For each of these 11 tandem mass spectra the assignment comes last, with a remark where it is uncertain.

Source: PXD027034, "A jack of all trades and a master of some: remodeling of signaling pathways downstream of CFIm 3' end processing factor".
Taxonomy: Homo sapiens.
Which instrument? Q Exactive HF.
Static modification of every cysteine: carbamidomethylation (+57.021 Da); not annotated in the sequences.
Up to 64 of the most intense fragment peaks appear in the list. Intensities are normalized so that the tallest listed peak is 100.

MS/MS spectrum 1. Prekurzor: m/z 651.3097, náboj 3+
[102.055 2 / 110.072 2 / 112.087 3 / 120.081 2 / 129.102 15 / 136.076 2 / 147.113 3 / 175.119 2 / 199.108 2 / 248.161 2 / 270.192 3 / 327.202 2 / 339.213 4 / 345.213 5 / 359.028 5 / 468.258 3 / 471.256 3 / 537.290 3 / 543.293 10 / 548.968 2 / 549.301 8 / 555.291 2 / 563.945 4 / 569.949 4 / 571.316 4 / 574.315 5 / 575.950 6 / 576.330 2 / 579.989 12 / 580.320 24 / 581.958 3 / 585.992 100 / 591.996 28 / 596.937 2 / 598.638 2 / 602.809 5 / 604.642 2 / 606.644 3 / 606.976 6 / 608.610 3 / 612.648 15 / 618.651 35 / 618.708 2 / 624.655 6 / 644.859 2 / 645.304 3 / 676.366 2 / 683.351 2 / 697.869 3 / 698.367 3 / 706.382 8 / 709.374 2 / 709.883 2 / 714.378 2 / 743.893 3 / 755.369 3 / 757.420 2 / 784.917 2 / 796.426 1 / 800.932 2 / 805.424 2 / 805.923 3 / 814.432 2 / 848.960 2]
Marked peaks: 147.11 [y1 +K]; 248.16 [y2 +T]; 345.21 [y3 +P]; 270.19 [b2 +RL]; 129.10 [y1-18]; 327.20 [y3-18]; 644.86 [y11-98^2]; 709.37 [y12-98^2]; 339.21 [b3-98]; 468.26 [b4-98]; 555.29 [b5-98]; 683.35 [b6-98]; 796.43 [b7-98]; 755.37 [b12-98^2]; 618.65 [precursor-98^3]; 645.30 [precursor-18^3]; 102.06 [imm. E]; 112.09 [imm. R-17]; 120.08 [imm. F]; 709.88 [y12-98^2 iso1]
Match: RLS(ph)ESQLSFRRS(ph)PTK
Assignment confidence: 75%
Also possible: RLS(ph)ESQLS(ph)FRRSPTK, 20%

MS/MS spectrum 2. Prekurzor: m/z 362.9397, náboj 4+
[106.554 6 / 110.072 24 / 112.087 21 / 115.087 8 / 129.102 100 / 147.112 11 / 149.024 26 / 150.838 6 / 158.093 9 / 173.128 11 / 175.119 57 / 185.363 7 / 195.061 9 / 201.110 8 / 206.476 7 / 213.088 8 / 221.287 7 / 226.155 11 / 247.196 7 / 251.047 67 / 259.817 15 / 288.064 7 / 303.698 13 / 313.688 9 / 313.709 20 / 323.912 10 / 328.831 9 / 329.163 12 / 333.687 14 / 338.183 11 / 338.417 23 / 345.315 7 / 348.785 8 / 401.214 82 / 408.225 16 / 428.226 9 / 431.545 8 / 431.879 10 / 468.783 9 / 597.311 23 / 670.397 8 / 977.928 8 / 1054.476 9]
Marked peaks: no ion series assigned
Match: no peptide assigned

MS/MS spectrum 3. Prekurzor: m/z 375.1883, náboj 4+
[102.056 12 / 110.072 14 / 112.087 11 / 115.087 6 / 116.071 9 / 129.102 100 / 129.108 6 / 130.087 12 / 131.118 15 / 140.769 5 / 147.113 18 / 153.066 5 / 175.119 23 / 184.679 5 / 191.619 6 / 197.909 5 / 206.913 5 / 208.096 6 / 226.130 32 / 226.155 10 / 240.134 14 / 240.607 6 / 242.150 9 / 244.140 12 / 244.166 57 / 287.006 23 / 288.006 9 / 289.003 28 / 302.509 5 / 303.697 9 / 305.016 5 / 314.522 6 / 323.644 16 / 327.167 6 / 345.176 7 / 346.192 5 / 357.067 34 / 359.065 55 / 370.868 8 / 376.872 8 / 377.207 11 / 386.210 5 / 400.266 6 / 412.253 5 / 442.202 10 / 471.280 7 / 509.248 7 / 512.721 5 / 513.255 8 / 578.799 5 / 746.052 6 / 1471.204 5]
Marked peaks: no ion series assigned
Match: no peptide assigned

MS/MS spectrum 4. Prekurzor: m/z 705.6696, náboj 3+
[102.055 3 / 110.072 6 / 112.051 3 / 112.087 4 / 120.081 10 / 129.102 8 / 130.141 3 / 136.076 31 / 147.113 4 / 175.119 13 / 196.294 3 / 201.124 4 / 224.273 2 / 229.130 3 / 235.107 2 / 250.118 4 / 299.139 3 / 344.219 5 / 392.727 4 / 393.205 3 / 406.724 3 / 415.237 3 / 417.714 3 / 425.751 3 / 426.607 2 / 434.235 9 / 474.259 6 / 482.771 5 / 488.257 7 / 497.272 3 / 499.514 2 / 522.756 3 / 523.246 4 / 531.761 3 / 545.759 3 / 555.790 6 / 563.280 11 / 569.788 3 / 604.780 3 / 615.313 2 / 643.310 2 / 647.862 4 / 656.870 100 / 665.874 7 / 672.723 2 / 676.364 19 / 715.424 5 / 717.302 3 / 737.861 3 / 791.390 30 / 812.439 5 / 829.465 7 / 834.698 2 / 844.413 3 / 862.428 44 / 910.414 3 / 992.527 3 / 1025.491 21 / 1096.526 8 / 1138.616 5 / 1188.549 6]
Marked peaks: 175.12 [y1 +R]; 434.24 [y4 +TSA]; 563.28 [y5 +E]; 676.36 [y6 +L]; 791.39 [y7 +D]; 862.43 [y8 +A]; 1025.49 [y9 +Y]; 1188.55 [y10 +Y]; 545.76 [b8^2]; 229.13 [y2-17]; 844.41 [y8-18]; 715.42 [b6-98]; 829.47 [b7-98]; 910.41 [b7-17]; 415.24 [b7-98^2]; 992.53 [b8-98]; 235.11 [internal-YA]; 102.06 [imm. E]; 112.09 [imm. R-17]; 120.08 [imm. F]; 136.08 [imm. Y]
Match: RTKS(ph)FLNYYADLETSAR
Assignment confidence: 60%
Also possible: RT(ph)KSFLNYYADLETSAR, 35%

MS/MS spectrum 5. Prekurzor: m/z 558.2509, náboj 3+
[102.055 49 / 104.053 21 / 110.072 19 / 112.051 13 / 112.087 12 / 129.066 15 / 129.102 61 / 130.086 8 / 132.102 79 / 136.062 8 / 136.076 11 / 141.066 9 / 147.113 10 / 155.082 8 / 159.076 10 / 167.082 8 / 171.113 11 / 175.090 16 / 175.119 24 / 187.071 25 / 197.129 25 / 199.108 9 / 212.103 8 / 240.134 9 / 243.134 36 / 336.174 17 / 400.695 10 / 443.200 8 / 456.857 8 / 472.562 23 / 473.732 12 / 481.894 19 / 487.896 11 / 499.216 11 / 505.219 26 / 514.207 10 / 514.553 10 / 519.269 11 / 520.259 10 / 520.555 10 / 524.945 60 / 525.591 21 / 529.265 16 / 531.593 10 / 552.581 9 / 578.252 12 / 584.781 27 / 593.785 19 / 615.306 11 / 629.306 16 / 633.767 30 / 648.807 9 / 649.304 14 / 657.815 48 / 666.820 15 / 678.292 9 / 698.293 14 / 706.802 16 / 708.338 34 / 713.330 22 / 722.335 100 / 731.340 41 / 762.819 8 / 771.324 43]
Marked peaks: 132.10 [y1 +I]; 514.21 [b8^2]; 578.25 [b9^2 +K]; 678.29 [b11^2 +EA]; 706.80 [b12^2 +G]; 771.32 [b13^2 +E]; 243.13 [y2-18]; 336.17 [b6-98^2]; 400.70 [b7-98^2]; 529.27 [b9-98^2]; 593.79 [b10-98^2]; 633.77 [b10-18^2]; 657.82 [b12-98^2]; 698.29 [b12-17^2]; 722.34 [b13-98^2]; 175.09 [a2]; 525.59 [precursor-98^3]; 129.07 [internal-AG]; 141.07 [internal-AS-18]; 159.08 [internal-AS]; 187.07 [internal-GE]; 102.06 [imm. E]; 104.05 [imm. M]; 112.09 [imm. R-17]
Match: MASRRS(ph)EEKEAGEI
Assignment confidence: 60%
Also possible: MAS(ph)RRSEEKEAGEI, 40%

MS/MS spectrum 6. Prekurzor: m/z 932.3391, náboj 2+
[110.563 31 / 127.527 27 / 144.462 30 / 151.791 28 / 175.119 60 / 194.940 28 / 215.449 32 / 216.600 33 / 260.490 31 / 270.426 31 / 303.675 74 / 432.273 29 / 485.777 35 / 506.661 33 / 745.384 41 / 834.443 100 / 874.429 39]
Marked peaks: no ion series assigned
Match: none found

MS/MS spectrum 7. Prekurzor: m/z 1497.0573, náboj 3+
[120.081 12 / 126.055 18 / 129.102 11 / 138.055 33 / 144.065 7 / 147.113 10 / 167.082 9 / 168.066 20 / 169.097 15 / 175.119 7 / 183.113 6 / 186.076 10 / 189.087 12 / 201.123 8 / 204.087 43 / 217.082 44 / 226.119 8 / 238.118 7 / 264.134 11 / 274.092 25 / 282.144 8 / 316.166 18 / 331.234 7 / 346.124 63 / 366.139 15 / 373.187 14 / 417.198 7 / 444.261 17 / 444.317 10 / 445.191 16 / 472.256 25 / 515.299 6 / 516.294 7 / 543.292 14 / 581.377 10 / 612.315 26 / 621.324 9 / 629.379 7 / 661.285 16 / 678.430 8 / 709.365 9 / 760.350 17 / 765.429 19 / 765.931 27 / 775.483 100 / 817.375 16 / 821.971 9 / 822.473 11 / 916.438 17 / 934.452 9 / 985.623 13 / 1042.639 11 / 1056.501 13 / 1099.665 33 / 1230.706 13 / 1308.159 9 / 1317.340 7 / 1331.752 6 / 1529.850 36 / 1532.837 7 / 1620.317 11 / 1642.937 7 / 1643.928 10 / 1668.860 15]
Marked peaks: no ion series assigned
Match: no peptide assigned

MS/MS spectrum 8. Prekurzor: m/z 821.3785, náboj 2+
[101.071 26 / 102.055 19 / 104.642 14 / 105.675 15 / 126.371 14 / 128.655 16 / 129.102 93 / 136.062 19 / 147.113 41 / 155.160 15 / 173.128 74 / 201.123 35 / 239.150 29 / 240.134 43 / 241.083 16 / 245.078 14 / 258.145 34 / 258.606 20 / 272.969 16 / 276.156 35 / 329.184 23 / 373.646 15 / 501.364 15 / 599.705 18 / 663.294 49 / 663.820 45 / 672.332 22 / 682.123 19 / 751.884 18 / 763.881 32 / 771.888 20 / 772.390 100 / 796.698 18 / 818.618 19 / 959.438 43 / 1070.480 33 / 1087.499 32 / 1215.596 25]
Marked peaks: 147.11 [y1 +K]; 276.16 [y2 +E]; 663.29 [y6]; 201.12 [b2 +SI]; 329.18 [b3 +Q]; 129.10 [y1-18]; 258.15 [y2-18]; 959.44 [y9-98]; 1087.50 [y10-98]; 1215.60 [y11-98]; 672.33 [y12-98^2]; 173.13 [a2]; 772.39 [precursor-98^2]; 101.07 [imm. Q]; 102.06 [imm. E]
Match: SIQKQNS(ph)LGSNEEK
Assignment confidence: 98%

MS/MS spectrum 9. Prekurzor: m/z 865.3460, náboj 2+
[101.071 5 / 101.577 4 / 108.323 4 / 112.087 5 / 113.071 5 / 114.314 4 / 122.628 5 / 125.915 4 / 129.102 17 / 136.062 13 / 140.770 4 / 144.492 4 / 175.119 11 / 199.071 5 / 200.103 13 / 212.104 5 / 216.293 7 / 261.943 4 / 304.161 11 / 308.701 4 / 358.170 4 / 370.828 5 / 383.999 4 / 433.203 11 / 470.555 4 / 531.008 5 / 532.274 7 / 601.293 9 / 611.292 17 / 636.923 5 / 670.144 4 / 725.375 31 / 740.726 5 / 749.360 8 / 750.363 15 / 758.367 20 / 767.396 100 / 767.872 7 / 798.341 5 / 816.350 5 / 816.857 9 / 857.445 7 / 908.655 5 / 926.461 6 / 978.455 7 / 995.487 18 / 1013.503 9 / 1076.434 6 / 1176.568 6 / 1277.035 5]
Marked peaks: no ion series assigned
Match: none found

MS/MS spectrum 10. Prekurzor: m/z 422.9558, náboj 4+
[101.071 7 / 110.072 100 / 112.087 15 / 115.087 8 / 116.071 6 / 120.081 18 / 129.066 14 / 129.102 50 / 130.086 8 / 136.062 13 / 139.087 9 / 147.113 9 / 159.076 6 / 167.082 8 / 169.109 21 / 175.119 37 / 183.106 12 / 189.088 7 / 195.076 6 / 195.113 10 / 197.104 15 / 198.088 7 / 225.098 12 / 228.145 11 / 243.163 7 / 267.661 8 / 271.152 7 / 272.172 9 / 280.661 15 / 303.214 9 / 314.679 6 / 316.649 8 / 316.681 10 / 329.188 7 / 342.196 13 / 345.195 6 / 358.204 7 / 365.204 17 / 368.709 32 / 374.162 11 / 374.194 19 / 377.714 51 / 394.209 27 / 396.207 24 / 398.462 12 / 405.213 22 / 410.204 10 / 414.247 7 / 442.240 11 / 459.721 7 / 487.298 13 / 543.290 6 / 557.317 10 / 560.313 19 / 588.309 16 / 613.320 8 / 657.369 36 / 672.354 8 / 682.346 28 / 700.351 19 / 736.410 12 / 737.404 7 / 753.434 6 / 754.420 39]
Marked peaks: 175.12 [y1 +R]; 303.21 [y2 +K]; 228.15 [b2 +RA]; 365.20 [b3 +H]; 183.11 [b3^2]; 613.32 [b5 +TF]; 700.35 [b6 +S]; 560.31 [y5-98]; 280.66 [y5-98^2]; 657.37 [y6-98]; 329.19 [y6-98^2]; 754.42 [y7-98]; 377.71 [y7-98^2]; 682.35 [b6-18]; 410.20 [b7-18^2]; 672.35 [a6]; 398.46 [precursor-98^4]; 189.09 [internal-ST]; 195.11 [internal-PP]; 197.10 [internal-SH-28]; 225.10 [internal-SH]; 110.07 [imm. H]; 112.09 [imm. R-17]; 120.08 [imm. F]
Match: RAHTFSHPPS(ph)STKR
Assignment confidence: 40%
Also possible: RAHTFSHPPSS(ph)TKR, 35%; RAHTFSHPPSST(ph)KR, 20%

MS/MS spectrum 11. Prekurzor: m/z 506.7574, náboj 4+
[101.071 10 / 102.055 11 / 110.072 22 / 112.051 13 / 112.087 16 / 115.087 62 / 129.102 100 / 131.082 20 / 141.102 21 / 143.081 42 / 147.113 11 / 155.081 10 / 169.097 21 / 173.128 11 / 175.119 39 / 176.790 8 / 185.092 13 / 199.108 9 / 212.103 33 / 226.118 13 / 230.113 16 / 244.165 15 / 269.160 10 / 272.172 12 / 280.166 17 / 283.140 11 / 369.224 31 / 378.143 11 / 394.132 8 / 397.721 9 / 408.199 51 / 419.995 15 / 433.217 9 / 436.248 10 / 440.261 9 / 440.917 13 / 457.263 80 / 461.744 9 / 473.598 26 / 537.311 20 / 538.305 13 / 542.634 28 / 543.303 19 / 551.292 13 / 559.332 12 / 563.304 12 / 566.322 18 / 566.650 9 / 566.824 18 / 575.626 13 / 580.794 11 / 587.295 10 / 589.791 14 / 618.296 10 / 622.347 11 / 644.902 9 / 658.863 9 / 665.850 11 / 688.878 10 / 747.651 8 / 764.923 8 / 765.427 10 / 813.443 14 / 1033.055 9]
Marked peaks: no ion series assigned
Match: no reliable match